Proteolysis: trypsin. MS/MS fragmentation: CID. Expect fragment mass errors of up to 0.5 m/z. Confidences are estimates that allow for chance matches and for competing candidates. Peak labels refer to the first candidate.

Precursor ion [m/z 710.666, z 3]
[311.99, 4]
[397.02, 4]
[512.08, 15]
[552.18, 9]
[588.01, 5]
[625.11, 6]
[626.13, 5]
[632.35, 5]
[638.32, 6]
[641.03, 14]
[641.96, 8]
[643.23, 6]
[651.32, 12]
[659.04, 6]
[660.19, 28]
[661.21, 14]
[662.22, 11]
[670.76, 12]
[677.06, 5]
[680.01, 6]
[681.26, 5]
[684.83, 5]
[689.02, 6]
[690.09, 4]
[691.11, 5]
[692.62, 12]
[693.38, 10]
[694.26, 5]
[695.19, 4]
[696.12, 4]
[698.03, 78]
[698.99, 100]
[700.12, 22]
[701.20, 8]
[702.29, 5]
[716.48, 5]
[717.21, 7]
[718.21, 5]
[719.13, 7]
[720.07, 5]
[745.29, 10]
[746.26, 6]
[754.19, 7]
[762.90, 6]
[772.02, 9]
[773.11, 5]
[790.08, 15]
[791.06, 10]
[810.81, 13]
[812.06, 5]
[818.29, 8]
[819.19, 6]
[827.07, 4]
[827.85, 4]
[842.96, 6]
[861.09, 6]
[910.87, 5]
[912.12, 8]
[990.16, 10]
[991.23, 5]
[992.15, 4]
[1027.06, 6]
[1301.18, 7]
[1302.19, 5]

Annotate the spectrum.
{"397.02": "y3", "512.08": "y4", "641.03": "y5", "698.03": "y6", "912.12": "y8", "670.76": "y12^2", "827.07": "y15^2", "677.06": "b6", "790.08": "b7", "861.09": "b8", "990.16": "b9", "552.18": "b10^2", "660.19": "b12^2", "745.29": "b14^2", "680.01": "y6-18", "588.01": "b5-18", "659.04": "b6-18", "772.02": "b7-18", "651.32": "b12-18^2", "773.11": "b7-18+i", "991.23": "b9+i"}

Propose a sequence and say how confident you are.
EAFEEAIAELDTLGEDSYK
Confidence: 0.99

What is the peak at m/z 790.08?
The ion b7 gives the peak at m/z 790.08; it corresponds to the first 7 residues (EAFEEAI), charge 1+.